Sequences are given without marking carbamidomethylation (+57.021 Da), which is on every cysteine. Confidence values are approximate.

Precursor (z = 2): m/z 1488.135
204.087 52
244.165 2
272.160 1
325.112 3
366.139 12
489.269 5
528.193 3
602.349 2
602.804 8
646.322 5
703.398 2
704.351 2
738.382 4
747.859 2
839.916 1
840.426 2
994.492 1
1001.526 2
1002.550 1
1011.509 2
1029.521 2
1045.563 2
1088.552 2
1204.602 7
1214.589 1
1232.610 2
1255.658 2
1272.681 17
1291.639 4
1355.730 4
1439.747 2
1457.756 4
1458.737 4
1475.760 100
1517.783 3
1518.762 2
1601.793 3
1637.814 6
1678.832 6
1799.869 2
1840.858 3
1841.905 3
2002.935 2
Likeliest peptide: ALSPN(+1702.58)STISSAPK (90%)
Matched intensity: 74%
Protein: SUN domain-containing protein 2 (SUN2, Q9UH99)
Protein positions: 632-644
Taxon: Homo sapiens
Residues whose order the peaks leave open: A1-L2, P4-S6, S9-A11, P12-K13
Annotation:
- 204.087: oxonium HexNAc
- 244.165: y2
- 272.160: b3
- 366.139: oxonium HexHexNAc
- 489.269: y5
- 528.193: oxonium Hex2HexNAc
- 602.349: y6
- 703.398: y7
- 738.382: Y1++
- 839.916: Y2++
- 1001.526: y10
- 1011.509: b11-H2O
- 1029.521: b11
- 1088.552: y11
- 1272.681: Y0
- 1475.760: Y1
- 1678.832: Y2
- 2002.935: Y4

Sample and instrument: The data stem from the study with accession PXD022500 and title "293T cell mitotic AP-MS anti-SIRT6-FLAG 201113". Organism: Homo sapiens. The study asks how SIRT6 and the anaphase-promoting complex (APC/C) regulate each other during mitosis. HEK293T cells stably expressing FLAG-tagged SIRT6 or an empty vector were arrested in mitosis with paclitaxel, and anti-FLAG immunoprecipitates were analysed by affinity purification mass spectrometry to find SIRT6 interaction partners. Conditions of this sample: strain: HEK293T; material: cells; treatment: paclitaxel (mitotic arrest); time: mitosis; medium: DMEM with 10% fetal bovine serum; extract: anti-FLAG immunoprecipitation, in-gel digest. The digestion used trypsin. Fragmentation was carried out by HCD, with Q Exactive HF as the instrument.